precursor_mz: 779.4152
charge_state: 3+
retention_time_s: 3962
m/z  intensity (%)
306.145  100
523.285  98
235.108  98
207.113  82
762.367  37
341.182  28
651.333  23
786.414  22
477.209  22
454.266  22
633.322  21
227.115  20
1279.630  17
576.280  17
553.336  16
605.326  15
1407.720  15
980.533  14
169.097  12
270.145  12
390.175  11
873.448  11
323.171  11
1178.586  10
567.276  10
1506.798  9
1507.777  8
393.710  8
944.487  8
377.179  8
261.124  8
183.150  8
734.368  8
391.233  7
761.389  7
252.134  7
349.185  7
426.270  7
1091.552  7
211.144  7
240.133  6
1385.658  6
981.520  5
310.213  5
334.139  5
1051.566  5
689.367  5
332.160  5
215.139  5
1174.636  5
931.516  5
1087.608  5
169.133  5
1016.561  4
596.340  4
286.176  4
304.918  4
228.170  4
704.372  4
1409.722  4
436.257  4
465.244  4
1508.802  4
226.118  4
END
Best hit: AYAAPATAIVKTSFASPIVSYAH (firm)
Theoretical neutral mass: 2335.2212 Da
Cleavages seen: 16 of 22
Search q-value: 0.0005
Protein's organism: Hermetia illucens
Order not fixed by the main ion series: A1-Y2, P5-I9, A22-H23
Ions assigned: 169.097: AP internal; 183.150: PI-CO internal; 207.113: a2; 211.144: PI internal; 227.115: y2; 228.170: VK internal; 235.108: b2; 240.133: AAP internal; 252.134: PAT-H2O internal; 270.145: PAT internal; 286.176: TAI internal; 306.145: b3; 310.213: PIV internal; 341.182: APAT internal; 349.185: a4; 377.179: b4; 390.175: y3; 393.710: y7++; 454.266: PATAI internal; 477.209: y4; 553.336: PATAIV internal; 576.280: y5; 689.367: y6; 704.372: y13++; 786.414: y7; 873.448: y8; 944.487: y9; 980.533: y19++; 1051.566: y21++; 1091.552: y10; 1178.586: y11; 1279.630: y12; 1407.720: y13; 1506.798: y14

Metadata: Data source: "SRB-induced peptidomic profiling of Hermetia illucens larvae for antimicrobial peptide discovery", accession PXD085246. Organism of origin: Hermetia illucens. Conditions of this sample: material: whole larvae; time: fifth-instar larvae, 24 h after challenge; treatment: untreated control; extract: 8 M urea lysate, ultrafiltration filtrate (peptides). No enzymatic digestion preceded the measurement of these peptides. Spectra were recorded on Q Exactive HF-X using HCD fragmentation.